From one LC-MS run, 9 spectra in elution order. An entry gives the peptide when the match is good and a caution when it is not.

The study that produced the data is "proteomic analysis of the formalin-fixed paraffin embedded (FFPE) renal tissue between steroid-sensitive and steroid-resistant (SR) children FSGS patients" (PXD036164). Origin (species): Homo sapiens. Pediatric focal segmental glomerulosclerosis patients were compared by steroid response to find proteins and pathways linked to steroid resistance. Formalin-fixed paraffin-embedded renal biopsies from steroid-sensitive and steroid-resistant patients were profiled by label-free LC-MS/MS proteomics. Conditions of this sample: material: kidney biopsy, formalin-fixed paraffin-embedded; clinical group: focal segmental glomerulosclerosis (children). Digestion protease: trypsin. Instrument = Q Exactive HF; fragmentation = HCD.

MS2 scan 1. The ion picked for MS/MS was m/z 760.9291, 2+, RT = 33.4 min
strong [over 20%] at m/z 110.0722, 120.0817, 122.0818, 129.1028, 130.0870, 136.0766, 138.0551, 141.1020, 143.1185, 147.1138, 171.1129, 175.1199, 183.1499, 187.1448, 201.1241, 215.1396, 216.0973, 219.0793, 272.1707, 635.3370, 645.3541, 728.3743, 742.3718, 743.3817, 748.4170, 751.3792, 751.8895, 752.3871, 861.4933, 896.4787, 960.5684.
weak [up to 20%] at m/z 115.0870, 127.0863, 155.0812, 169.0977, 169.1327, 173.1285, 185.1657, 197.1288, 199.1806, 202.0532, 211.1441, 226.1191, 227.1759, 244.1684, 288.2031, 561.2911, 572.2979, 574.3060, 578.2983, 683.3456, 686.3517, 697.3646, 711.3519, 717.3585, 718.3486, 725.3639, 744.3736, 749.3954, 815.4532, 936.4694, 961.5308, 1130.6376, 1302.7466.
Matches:
* AM(+15.99)ATGLVLIGTGSSVK (more likely than not, 80%)
Fragment matches: 147.1138 is y1 +K, 635.3370 is y7, 748.4170 is y8 +I, 861.4933 is y9 +L, 960.5684 is y10 +V, 1302.7466 is y14, 219.0793 is b2 +AM(+15.99), 129.1028 is y1-H2O, 130.0870 is y1-NH3, 561.2911 is y6-NH3, 155.0812 is b2-CH4SO, 226.1191 is b3-CH4SO

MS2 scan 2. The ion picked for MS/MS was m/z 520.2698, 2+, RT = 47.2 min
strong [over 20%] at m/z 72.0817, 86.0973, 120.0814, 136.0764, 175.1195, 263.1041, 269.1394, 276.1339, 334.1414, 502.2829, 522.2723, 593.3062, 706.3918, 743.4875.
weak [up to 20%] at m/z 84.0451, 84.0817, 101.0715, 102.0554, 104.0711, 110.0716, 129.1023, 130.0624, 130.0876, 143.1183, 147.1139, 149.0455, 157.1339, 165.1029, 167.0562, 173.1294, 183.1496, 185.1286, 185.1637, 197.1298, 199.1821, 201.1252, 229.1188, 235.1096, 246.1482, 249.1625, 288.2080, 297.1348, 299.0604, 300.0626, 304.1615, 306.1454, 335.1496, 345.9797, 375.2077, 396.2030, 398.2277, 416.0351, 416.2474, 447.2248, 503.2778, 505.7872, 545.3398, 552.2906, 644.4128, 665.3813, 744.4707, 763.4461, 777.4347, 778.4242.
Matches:
* (+27.99)-AYALAFAER (highly likely, 85%)
Elemental formula: C48H70N12O14
From protein: Peroxisomal multifunctional enzyme type 2 (HSD17B4, P51659)
Species: Homo sapiens
Fragment matches: 175.1195 is y1 +R, 304.1615 is y2 +E, 522.2723 is y4 +FA, 593.3062 is y5 +A, 706.3918 is y6 +L, 777.4347 is y7 +A, 263.1041 is b2 +(+27.99)-AY, 334.1414 is b3 +A, 447.2248 is b4 +L, 235.1096 is a2, 306.1454 is a3, 157.1339 is internal AL-CO, 185.1286 is internal AL, 84.0451 is immonium E-H2O, 86.0973 is immonium L/I, 102.0554 is immonium E, 120.0814 is immonium F, 136.0764 is immonium Y

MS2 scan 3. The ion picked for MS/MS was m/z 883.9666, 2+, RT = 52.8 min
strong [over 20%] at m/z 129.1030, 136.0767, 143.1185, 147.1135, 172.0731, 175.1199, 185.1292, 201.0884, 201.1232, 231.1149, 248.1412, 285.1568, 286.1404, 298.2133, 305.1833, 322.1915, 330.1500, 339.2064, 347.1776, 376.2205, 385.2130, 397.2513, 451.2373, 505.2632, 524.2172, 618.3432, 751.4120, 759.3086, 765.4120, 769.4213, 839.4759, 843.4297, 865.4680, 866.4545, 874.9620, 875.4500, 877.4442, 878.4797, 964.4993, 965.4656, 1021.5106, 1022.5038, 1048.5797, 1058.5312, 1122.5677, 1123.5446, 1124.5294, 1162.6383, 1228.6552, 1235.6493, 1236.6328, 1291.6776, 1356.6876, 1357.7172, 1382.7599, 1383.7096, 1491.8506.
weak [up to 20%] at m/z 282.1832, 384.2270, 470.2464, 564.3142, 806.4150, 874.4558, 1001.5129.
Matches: no reliable match

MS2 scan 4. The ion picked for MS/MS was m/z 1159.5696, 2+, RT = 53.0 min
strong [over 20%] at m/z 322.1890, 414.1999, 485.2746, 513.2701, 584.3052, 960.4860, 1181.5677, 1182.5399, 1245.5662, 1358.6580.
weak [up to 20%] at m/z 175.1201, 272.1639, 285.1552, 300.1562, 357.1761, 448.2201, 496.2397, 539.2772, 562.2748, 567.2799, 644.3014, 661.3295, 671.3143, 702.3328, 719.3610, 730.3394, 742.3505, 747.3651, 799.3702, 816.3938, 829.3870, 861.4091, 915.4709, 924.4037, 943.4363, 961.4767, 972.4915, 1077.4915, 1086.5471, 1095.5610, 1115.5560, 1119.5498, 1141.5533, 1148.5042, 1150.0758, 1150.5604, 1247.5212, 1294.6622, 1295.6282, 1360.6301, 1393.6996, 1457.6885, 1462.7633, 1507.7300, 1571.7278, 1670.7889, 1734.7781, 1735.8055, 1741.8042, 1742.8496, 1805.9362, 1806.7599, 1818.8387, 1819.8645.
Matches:
* (+57.02)-LEGGVAYNVIPATM(+15.99)SASFDFR (more likely than not, 70%)
Fragment matches: 175.1201 is y1 +R, 322.1890 is y2 +F, 671.3143 is y5 +SFD, 742.3505 is y6 +A, 829.3870 is y7 +S, 1148.5042 is y10 +ATM(+15.99), 1245.5662 is y11 +P, 1358.6580 is y12 +I, 1457.6885 is y13 +V, 1571.7278 is y14 +N, 300.1562 is b2 +(+57.02)-LE, 357.1761 is b3 +G, 414.1999 is b4 +G, 513.2701 is b5 +V, 584.3052 is b6 +A, 747.3651 is b7 +Y, 861.4091 is b8 +N, 960.4860 is b9 +V, 1181.5677 is y11-CH4SO, 943.4363 is b9-NH3, 272.1639 is a2, 485.2746 is a5, 1150.5604 is precursor-H2O++, 285.1552 is internal GGVA, 448.2201 is internal VAYN

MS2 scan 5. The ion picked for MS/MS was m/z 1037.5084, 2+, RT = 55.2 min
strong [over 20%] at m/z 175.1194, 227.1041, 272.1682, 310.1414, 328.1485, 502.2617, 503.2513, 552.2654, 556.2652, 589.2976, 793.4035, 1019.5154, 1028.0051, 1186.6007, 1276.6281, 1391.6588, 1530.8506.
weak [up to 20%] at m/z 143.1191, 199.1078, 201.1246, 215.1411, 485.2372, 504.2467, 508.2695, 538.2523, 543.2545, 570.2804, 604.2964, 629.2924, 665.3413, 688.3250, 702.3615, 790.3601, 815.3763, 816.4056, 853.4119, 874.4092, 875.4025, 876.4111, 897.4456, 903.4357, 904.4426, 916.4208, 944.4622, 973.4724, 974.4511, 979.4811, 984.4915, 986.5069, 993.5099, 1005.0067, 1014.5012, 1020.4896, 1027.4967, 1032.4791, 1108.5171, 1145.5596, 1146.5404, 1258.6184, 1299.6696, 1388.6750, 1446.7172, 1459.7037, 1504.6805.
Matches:
* (+27.99)-TLPETLDPAEYNISPETR (about even, 60%)
* TLPET(+27.99)LDPAEYNISPETR (less likely, 10%)
These differ only in where the modification sits.
Fragment matches for the first candidate: 175.1194 is y1 +R, 502.2617 is y4 +PET, 589.2976 is y5 +S, 816.4056 is y7 +NI, 979.4811 is y8 +Y, 1108.5171 is y9 +E, 1276.6281 is y11 +PA, 1391.6588 is y12 +D, 916.4208 is y16++, 570.2804 is b5, 485.2372 is y4-NH3, 1258.6184 is y11-H2O, 552.2654 is b5-H2O, 665.3413 is b6-H2O, 215.1411 is a2, 310.1414 is internal PET-H2O, 328.1485 is internal PET, 556.2652 is internal PETLD

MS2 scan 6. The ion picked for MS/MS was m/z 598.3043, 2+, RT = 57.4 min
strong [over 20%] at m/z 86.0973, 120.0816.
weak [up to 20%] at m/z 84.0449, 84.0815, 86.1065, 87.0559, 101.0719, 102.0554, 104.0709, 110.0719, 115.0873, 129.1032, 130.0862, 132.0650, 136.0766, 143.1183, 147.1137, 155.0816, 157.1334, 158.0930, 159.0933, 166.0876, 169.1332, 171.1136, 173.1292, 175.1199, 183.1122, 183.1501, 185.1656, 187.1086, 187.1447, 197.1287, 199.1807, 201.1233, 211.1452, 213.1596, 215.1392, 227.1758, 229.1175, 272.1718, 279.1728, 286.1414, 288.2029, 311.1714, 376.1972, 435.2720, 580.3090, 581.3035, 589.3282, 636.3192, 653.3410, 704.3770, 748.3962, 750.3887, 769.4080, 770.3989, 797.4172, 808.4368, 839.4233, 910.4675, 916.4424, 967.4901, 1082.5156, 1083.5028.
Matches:
* LDGAWW(+31.99)FLR (highly likely, 90%)
Elemental formula: C58H78N14O14
From protein: Tubulointerstitial nephritis antigen-like (TINAGL1, Q9GZM7)
Species: Homo sapiens
Fragment matches: 175.1199 is y1 +R, 288.2029 is y2 +L, 435.2720 is y3 +F, 653.3410 is y4 +W(+31.99), 839.4233 is y5 +W, 910.4675 is y6 +A, 967.4901 is y7 +G, 1082.5156 is y8 +D, 229.1175 is b2 +LD, 286.1414 is b3 +G, 158.0930 is y1-NH3, 636.3192 is y4-NH3, 201.1233 is a2, 86.0973 is immonium L/I, 120.0816 is immonium F, 159.0933 is immonium W

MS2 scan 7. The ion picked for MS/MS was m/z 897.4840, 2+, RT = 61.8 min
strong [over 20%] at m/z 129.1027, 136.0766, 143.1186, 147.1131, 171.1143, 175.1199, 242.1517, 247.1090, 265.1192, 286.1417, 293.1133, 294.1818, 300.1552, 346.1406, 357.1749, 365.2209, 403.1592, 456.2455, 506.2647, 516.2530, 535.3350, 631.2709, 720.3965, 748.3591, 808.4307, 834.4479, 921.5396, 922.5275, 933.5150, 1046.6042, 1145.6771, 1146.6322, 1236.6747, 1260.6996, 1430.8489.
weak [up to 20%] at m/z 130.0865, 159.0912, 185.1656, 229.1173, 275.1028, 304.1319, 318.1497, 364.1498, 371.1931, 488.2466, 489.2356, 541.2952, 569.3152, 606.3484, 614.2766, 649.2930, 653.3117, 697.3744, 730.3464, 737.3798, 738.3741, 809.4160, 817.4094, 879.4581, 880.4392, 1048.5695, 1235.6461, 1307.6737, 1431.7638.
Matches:
* E(+14.02)YGGLDVLVNNAGIAFK (less likely, 30%)
Fragment matches: 147.1131 is y1 +K, 294.1818 is y2 +F, 365.2209 is y3 +A, 720.3965 is y7, 834.4479 is y8 +N, 933.5150 is y9 +V, 1046.6042 is y10 +L, 1145.6771 is y11 +V, 1260.6996 is y12 +D, 364.1498 is b3 +E(+14.02)YG, 649.2930 is b6 +GLD, 748.3591 is b7 +V, 129.1027 is y1-H2O, 130.0865 is y1-NH3, 817.4094 is y8-NH3, 346.1406 is b3-H2O, 403.1592 is b4-H2O, 516.2530 is b5-H2O, 631.2709 is b6-H2O, 730.3464 is b7-H2O, 143.1186 is internal GL-CO, 171.1143 is internal GL, 229.1173 is internal LD, 242.1517 is internal AGI, 286.1417 is internal GLD, 136.0766 is immonium Y

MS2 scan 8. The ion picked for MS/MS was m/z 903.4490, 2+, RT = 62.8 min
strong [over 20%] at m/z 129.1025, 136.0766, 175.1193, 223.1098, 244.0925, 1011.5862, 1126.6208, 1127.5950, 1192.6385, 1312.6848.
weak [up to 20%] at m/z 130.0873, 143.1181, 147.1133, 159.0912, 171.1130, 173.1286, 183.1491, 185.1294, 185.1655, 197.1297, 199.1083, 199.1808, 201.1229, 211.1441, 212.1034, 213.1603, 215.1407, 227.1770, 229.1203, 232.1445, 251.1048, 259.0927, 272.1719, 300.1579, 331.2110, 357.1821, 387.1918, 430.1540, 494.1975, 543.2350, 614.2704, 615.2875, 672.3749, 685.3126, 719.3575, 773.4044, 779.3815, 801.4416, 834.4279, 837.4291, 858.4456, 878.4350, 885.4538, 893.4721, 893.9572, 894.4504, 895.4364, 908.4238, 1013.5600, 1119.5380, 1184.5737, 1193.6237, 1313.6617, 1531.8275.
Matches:
* SYNEWDPLEEVIVGR (almost certain, 99%)
Elemental formula: C81H120N20O27
From protein: Glycine amidinotransferase, mitochondrial (GATM, P50440)
Species: Homo sapiens
Specificity: one end was not made by the enzyme
Fragment matches: 175.1193 is y1 +R, 232.1445 is y2 +G, 331.2110 is y3 +V, 801.4416 is y7, 1011.5862 is y9 +PL, 1126.6208 is y10 +D, 1312.6848 is y11 +W, 251.1048 is b2 +SY, 494.1975 is b4 +NE, 223.1098 is a2, 894.4504 is precursor-H2O++, 136.0766 is immonium Y, 159.0912 is immonium W

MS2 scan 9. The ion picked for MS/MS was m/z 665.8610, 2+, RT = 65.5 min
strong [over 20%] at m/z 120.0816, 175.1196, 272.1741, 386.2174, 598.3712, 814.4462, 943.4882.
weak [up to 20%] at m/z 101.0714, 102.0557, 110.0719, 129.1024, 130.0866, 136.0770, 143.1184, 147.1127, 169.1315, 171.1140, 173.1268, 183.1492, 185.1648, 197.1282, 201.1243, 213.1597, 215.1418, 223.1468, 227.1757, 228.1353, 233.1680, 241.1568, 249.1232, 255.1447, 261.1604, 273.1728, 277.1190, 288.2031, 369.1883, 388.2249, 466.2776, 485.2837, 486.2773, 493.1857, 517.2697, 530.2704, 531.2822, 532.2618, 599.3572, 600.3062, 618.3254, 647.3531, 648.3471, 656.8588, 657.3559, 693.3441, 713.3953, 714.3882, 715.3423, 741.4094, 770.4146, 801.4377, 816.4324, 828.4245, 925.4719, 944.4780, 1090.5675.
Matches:
* (+27.99)-VLFETDLVNPR (highly likely, 90%)
Elemental formula: C60H95N15O19
From protein: Nidogen-1 (NID1, P14543)
Species: Homo sapiens
Fragment matches: 175.1196 is y1 +R, 272.1741 is y2 +P, 386.2174 is y3 +N, 485.2837 is y4 +V, 598.3712 is y5 +L, 713.3953 is y6 +D, 814.4462 is y7 +T, 943.4882 is y8 +E, 1090.5675 is y9 +F, 241.1568 is b2 +(+27.99)-VL, 388.2249 is b3 +F, 517.2697 is b4 +E, 618.3254 is b5 +T, 255.1447 is y2-NH3, 369.1883 is y3-NH3, 925.4719 is y8-H2O, 223.1468 is b2-H2O, 600.3062 is b5-H2O, 715.3423 is b6-H2O, 828.4245 is b7-H2O, 213.1597 is a2, 656.8588 is precursor-H2O++, 233.1680 is internal LF-CO, 249.1232 is internal FE-CO, 261.1604 is internal LF, 277.1190 is internal FE, 102.0557 is immonium E, 120.0816 is immonium F, 657.3559 is precursor-H2O++ isotope